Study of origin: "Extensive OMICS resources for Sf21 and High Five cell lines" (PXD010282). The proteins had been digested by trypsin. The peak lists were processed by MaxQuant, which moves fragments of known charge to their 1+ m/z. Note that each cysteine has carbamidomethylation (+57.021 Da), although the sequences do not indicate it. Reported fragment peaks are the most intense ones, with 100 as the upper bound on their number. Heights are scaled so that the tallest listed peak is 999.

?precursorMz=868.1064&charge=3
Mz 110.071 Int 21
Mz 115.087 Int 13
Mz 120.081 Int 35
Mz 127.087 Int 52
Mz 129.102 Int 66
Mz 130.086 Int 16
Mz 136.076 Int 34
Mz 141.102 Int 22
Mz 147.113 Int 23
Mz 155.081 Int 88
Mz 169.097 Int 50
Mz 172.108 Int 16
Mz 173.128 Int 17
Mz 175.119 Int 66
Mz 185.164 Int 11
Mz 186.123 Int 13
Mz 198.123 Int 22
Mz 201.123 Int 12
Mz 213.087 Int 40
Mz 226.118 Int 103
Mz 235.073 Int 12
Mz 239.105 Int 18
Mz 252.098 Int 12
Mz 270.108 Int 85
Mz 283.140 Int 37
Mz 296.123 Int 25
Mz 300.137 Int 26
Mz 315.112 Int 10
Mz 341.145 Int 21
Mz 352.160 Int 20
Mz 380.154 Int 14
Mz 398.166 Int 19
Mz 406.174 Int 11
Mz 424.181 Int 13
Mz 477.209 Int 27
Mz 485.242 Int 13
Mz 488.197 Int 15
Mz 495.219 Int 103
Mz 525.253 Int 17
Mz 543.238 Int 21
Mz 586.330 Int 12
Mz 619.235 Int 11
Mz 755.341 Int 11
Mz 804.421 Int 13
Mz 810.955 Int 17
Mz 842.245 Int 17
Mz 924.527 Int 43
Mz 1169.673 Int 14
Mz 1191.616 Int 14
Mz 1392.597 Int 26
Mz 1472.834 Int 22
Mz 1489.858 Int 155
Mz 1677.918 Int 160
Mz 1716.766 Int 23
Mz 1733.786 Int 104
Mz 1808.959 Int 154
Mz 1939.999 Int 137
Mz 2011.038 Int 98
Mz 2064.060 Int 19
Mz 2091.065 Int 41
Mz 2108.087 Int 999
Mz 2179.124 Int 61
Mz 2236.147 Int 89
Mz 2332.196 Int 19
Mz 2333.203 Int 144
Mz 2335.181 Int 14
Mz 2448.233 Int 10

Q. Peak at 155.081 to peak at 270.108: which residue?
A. Subtraction gives 115.027, which matches the residue mass of aspartate (D) (115.027).

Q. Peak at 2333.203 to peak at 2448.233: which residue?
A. The separation is 115.030, consistent with aspartate (D) at residue mass 115.027.

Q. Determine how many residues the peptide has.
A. Length: 27 residues.

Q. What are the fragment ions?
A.
mz,ion
175.119,y1
586.330,y6
924.527,y10
1489.858,y15
810.955,y16^2
1677.918,y17
1808.959,y18
1939.999,y19
2011.038,y20
2108.087,y21
2179.124,y22
2236.147,y23
2333.203,y24
2448.233,y25
155.081,b2
270.108,b3
424.181,b5
495.219,b6
1472.834,y15-NH3
2091.065,y21-NH3
252.098,b3-H2O
406.174,b5-H2O
477.209,b6-H2O
127.087,a2
141.102,internal AP-CO
169.097,internal AP
213.087,internal PD
226.118,internal PGA
300.137,internal PAM
341.145,internal DPGA
488.197,internal PAMMG
619.235,internal PAMMGM

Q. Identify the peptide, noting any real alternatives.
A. GPDPGAPAMMGMPAIQRPGLAPATAAR
Estimated confidence: almost certain
Also possible: nothing close

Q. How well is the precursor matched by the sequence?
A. From the calculated m/z, 868.1065, an error of -0.2 ppm follows.

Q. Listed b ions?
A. b2, b3, b5 and b6.

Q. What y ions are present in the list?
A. y1, y6, y10, y15, y16, y17, y18, y19, y20, y21, y22, y23, y24 and y25.

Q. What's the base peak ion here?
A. It is y21 at m/z 2108.087: the last 21 residues (PAMMGMPAIQRPGLAPATAAR), charge 1+.